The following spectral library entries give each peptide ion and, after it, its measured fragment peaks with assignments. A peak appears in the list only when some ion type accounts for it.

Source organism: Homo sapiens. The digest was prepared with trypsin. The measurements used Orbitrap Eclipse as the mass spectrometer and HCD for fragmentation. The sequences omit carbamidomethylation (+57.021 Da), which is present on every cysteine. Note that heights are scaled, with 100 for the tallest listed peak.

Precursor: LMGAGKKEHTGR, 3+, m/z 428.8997
110.071 7 imm H
112.087 1 imm R-NH3
129.066 2 internal GA
175.119 7 y1
186.124 18 internal GK
189.069 3 internal MG
217.137 38 a2
232.140 3 y2
235.627 3 y4++
245.131 5 b2
257.162 2 internal AGK
257.198 1 internal KK
302.153 2 b3
314.182 2 internal GAGK
333.188 8 y3
347.525 5 y10+++
364.196 5 y6++
391.205 5 y11+++
419.731 1 y7-NH3++
443.262 1 internal GKKE
447.748 2 y8-H2O++
448.241 2 y8-NH3++
452.233 2 y4-H2O
456.754 17 y8++
470.247 19 y4
492.273 11 y9++
511.778 9 y10-H2O++
520.783 100 y10++
577.297 4 y11-H2O++
581.279 2 y5-H2O
586.303 41 y11++
599.289 29 y5
710.361 2 y6-NH3
727.383 38 y6
855.480 2 y7
912.498 5 y8
1040.555 2 y10
Match confidence: high, 99%

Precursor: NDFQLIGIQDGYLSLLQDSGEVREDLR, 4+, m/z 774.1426
120.081 9 imm F
136.076 42 imm Y
244.093 7 internal QD
288.204 73 y2
530.774 20 y9++
588.289 17 y10++
601.267 11 b5-NH3
618.291 16 b5
643.808 6 y11-NH3++
652.319 28 y11++
708.861 44 y12++
714.346 7 b6-NH3
731.375 19 b6
765.402 36 y13++
788.398 12 b7
808.919 100 y14++
856.955 7 y15-NH3++
865.462 76 y15++
884.455 8 b8-NH3
901.478 12 b8
946.994 11 y16++
947.495 15 y16++ M+1
975.506 23 y17++
1033.021 31 y18++
1060.536 10 y9
1364.659 14 b12
Match confidence: high, 99%